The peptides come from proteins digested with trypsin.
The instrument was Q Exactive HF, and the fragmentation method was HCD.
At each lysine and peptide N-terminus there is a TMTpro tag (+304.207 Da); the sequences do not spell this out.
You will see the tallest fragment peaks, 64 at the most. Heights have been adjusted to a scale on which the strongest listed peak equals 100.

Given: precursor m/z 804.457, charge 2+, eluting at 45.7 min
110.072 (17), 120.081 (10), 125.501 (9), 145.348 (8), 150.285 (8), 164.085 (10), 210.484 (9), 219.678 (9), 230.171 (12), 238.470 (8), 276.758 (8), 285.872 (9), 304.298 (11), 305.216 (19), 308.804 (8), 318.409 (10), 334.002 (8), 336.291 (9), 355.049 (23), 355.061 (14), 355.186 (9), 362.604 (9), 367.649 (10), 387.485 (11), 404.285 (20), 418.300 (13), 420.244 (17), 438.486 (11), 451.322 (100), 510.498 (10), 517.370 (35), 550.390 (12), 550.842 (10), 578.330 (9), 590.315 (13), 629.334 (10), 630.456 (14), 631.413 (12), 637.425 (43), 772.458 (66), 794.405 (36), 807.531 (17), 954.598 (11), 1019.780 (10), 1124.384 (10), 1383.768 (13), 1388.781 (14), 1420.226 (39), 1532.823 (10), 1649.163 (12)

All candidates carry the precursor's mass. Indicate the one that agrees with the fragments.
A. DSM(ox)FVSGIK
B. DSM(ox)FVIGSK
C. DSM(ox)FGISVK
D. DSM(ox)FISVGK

Answer C: DSM(ox)FGISVK.

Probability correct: 99%
Matched peaks: 451.322 [y1] | 550.390 [y2] | 637.425 [y3] | 807.531 [y5] | 954.598 [y6] | 420.244 [b1] | 590.315 [b3-CH4SO] | 794.405 [b5-CH4SO] | 772.458 [parent-CH4SO 2+] | 120.081 [imm F] | 305.216 [cleaved tag]